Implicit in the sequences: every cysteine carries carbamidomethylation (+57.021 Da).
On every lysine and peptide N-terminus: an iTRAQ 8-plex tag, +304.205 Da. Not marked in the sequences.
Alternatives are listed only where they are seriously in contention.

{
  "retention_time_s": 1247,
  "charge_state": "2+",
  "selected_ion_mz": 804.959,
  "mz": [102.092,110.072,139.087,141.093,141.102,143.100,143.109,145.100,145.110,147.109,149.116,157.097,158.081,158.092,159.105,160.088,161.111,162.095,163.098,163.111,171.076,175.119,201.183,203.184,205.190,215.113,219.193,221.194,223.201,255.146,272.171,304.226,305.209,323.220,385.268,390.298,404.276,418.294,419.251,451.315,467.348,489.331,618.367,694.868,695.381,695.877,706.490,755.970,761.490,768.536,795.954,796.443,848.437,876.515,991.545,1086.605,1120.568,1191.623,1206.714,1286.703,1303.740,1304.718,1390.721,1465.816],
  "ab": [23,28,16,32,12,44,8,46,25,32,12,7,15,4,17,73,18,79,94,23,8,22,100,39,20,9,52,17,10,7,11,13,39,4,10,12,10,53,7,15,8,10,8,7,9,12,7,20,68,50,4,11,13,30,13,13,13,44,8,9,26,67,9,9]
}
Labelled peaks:
m/z 761.490: y4
m/z 418.294: b1
m/z 1191.623: y8
m/z 305.209: whole tag
m/z 876.515: y5
m/z 175.119: y1
m/z 848.437: b5
m/z 991.545: y6
m/z 390.298: a1
m/z 272.171: y2
m/z 796.443: parent-NH3++
m/z 489.331: b2
m/z 618.367: b3
m/z 255.146: y2-NH3
m/z 795.954: parent-H2O++
m/z 158.092: y1-NH3
First choice: IAEDDGKPR (confident, 99%)
Modified residues: only the fixed ones | Molecular formula: C55[13C]14H117N19[15N]2O22 | Calculated monoisotopic mass: 1607.9092 Da | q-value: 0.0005 | From protein: Dystroglycan 1 (DAG1, Q14118) | Precursor neutral mass: 1607.903 Da

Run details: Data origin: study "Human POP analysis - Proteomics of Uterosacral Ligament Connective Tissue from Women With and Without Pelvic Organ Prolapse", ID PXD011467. Biological source: Homo sapiens. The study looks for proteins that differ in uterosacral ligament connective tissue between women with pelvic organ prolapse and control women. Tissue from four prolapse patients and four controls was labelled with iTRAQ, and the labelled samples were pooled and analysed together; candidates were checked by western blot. Sample conditions: material: uterosacral ligament connective tissue. The digestion used trypsin. Source instrument: Q Exactive.